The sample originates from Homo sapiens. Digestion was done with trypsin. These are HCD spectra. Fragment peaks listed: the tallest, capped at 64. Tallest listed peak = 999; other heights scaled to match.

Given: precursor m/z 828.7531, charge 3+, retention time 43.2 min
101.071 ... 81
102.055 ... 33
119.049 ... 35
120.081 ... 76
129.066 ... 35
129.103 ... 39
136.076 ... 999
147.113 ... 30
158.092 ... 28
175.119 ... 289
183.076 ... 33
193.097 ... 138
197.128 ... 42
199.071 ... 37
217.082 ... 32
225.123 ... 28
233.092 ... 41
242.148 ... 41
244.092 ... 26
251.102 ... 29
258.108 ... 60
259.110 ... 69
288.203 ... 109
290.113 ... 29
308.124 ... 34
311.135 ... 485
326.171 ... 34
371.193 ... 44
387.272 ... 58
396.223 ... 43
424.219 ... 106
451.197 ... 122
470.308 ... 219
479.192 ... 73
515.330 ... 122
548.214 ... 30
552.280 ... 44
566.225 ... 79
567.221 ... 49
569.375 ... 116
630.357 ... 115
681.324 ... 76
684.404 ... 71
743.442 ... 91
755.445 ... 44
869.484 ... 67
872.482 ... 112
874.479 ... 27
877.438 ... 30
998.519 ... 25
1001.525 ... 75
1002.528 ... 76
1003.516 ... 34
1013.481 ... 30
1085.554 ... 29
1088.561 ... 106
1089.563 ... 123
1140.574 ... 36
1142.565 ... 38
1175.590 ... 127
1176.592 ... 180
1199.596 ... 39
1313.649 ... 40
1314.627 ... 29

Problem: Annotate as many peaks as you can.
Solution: Imm-Y (136.076); b3 (311.135); y1 (175.119); y4 (470.308); y5 (569.375); b4 (424.219); Imm-Q (101.071); b6 (681.324); y6 (684.404); y8 (869.484); internal QE (258.108); y7 (755.445); b5 (552.280); internal LQE (371.193); a4 (396.223); internal VP (197.128); internal QL (242.148); y13 (1313.649); y12 (1199.596); y11 (1142.565); internal SE-H2O (199.071); b2 (183.076); Imm-E (102.055); internal SE (217.082); b8-H2O (877.438); y10 (1085.554); y1-NH3 (158.092); internal EN (244.092); y9 (998.519)

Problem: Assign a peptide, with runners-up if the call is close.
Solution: [Gln->pyro-Glu]-QAQLQELTYLNGGSENADVPVVR
Probability: 0.99

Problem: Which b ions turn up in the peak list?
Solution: b2, b3, b4, b5 and b6.

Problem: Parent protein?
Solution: KH domain-containing, RNA-binding, signal transduction-associated protein 3 (KHDRBS3, O75525), residues 165 to 187.

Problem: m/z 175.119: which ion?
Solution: You are looking at y1 at m/z 175.119, which corresponds to the last residue (R), charge 1+.

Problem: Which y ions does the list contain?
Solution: y1, y4, y5, y6, y7, y8, y9, y10, y11, y12 and y13.